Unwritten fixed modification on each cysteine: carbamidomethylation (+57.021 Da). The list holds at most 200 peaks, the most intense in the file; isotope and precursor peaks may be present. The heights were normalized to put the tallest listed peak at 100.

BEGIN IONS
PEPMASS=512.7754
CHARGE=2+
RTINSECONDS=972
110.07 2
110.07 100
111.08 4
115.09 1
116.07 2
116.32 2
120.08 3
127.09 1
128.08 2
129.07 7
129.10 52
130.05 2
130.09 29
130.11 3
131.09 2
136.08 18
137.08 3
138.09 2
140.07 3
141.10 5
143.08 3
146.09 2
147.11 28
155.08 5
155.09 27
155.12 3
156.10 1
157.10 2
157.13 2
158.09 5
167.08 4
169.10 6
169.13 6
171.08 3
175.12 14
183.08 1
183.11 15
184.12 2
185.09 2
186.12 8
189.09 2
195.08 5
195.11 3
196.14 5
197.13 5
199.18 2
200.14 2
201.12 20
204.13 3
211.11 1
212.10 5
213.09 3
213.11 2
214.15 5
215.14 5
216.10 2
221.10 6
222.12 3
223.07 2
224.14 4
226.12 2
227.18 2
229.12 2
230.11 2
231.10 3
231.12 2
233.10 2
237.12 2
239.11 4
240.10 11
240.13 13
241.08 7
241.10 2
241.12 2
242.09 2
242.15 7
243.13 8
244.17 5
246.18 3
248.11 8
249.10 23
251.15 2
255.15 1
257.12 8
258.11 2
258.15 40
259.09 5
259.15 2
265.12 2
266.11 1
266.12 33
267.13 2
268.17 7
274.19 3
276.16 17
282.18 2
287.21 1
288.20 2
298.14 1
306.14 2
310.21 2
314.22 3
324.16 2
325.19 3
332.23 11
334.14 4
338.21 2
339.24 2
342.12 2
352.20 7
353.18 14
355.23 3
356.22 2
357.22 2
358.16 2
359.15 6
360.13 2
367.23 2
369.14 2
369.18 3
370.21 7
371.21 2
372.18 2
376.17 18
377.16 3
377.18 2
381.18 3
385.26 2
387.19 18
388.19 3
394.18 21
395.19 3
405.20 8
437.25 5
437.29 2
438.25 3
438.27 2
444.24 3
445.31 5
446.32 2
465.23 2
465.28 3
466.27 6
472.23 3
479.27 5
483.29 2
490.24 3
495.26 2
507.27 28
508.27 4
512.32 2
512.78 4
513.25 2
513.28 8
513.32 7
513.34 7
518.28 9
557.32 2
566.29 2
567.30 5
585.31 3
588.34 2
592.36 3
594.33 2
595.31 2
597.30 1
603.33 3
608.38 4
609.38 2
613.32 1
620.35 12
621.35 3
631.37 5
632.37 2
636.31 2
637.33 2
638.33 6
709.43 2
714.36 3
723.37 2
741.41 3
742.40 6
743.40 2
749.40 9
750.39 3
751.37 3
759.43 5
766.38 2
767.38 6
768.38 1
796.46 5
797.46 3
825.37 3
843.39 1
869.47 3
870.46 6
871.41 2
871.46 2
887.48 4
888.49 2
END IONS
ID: HQQLLEEK
Conf.: 99%
Elemental formula: C44H73N13O15
Precursor error: +1.3 ppm
Matched intensity: 54%
Protein: Myosin-10 (Myh10, Q61879)
Location: 882-889
Species: Mus musculus
Precursor neutral mass: 1023.536 Da
Stretches of unproven order: none
Annotated peaks: y1 +K = 147.11, y2 +E = 276.16, y3 +E = 405.20, y4 +L = 518.28, y5 +L = 631.37, y6 +Q = 759.43, y7 +Q = 887.48, b2 +HQ = 266.12, b3 +Q = 394.18, b4 +L = 507.27, b5 +L = 620.35, b6 +E = 749.40, y1-H2O = 129.10, y1-NH3 = 130.09, y2-H2O = 258.15, y3-H2O = 387.19, y6-H2O = 741.41, y6-NH3 = 742.40, y7-H2O = 869.47, y7-NH3 = 870.46, b2-H2O = 248.11, b2-NH3 = 249.10, b3-H2O = 376.17, b3-NH3 = 377.16, b4-NH3 = 490.24, b5-NH3 = 603.33, a4 = 479.27, a5 = 592.36, prec++ = 512.78, int. LL-CO = 199.18, int. QL-CO = 214.15, int. LE-CO = 215.14, int. LL = 227.18, int. EE-CO = 231.10, int. EE-H2O = 241.08, int. QL = 242.15, int. LE = 243.13, int. QQ = 257.12, int. EE = 259.09, int. LLE-H2O = 338.21, int. QLL = 355.23, int. LLE = 356.22, int. QQL = 370.21, int. LEE = 372.18, int. QQLL = 483.29, imm(H) = 110.07, imm(H) isotope = 111.08, y1-H2O isotope = 130.11, y1-NH3 isotope = 131.09, int. EE-H2O isotope = 242.09, y2-H2O isotope = 259.15, b2 isotope = 267.13, int. QQL isotope = 371.21, b3-H2O isotope = 377.18, y3-H2O isotope = 388.19, b3 isotope = 395.19, b4 isotope = 508.27, b5 isotope = 621.35, y5 isotope = 632.37, y6-NH3 isotope = 743.40, b6 isotope = 750.39, y7-NH3 isotope = 871.46, y7 isotope = 888.49
Likely interfering peptide: QEEAEYVR, charge 2, m/z 512.24; its peaks: y1 = 175.12, b2 = 258.11, y2 = 274.19, y3 = 437.25, y4 = 566.29, y5 = 637.33, y6 = 766.38

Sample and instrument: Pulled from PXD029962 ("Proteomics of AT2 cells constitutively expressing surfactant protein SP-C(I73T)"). The material is from Mus musculus. Sample conditions: strain: C57BL/6J; material: isolated lung alveolar type 2 cells; genotype: wild type (WT/CreERT). The peptides result from digestion with trypsin. Acquisition: HCD on Q Exactive HF.